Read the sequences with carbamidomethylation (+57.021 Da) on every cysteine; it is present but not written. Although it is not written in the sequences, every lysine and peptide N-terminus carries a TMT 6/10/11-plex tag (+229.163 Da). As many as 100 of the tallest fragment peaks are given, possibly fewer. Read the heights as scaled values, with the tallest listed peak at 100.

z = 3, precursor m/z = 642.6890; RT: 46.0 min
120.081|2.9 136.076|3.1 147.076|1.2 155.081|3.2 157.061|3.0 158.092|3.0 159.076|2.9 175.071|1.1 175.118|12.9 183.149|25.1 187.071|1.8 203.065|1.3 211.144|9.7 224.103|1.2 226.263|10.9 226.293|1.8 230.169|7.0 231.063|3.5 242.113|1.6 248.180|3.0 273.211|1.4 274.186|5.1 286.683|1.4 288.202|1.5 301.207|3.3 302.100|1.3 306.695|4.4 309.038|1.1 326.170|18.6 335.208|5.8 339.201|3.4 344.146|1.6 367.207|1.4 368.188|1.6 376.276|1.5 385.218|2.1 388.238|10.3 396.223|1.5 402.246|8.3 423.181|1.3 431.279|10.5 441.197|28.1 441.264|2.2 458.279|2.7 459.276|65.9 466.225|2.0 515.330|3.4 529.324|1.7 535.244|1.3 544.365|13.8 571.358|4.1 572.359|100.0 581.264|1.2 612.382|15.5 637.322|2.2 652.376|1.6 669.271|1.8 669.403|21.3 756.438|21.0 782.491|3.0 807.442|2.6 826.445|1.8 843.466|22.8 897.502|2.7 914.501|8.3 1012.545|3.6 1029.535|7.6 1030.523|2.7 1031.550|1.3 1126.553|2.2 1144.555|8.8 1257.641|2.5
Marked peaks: 175.12 -> y1 +R, 274.19 -> y2 +V, 402.25 -> y3 +Q, 515.33 -> y4 +I, 612.38 -> y5 +P, 306.70 -> y5++, 335.21 -> y6++ +G, 756.44 -> y7 +S, 843.47 -> y8 +S, 914.50 -> y9 +A, 1029.54 -> y10 +D, 1144.56 -> y11 +D, 301.21 -> b1 +A, 388.24 -> b2 +S, 459.28 -> b3 +A, 572.36 -> b4 +I, 669.40 -> b5 +P, 782.49 -> b6 +L, 1012.55 -> b8 +DD, 1257.64 -> b11 +ASS, 158.09 -> y1-NH3, 385.22 -> y3-NH3, 652.38 -> y6-NH3, 826.45 -> y8-NH3, 1126.55 -> y11-H2O, 441.26 -> b3-H2O, 273.21 -> a1, 431.28 -> a3, 544.37 -> a4, 147.08 -> int. SS-CO, 155.08 -> int. GP, 157.06 -> int. SS-H2O, 159.08 -> int. SA, 175.07 -> int. SS, 183.15 -> int. IP-CO, 187.07 -> int. DA, 203.07 -> int. DD-CO, 211.14 -> int. IP, 224.10 -> int. SGP-H2O, 231.06 -> int. DD, 242.11 -> int. SGP, 302.10 -> int. DDA, 326.17 -> int. PLD, 339.20 -> int. PIQ, 344.15 -> int. LDD, 396.22 -> int. GPIQ, 441.20 -> int. PLDD, 230.17 -> cleaved tag
Possible peptides:
1. ASAIPLDDASSGPIQVR: 0.99
Molecular formula: C80[13C]4H141N22[15N]O28 | Theoretical neutral mass: 1925.0421 Da | Error: +1.6 ppm | Bonds covered: 16 of 16 | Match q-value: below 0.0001

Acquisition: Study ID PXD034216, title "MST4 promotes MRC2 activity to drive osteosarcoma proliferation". Sample organism: Homo sapiens. Sample conditions: strain: SaOS-2; material: osteosarcoma cells; tmt mix: MST4 overexpression and empty vector control, three replicates each. The protease used was trypsin. These are HCD spectra acquired on Orbitrap Fusion.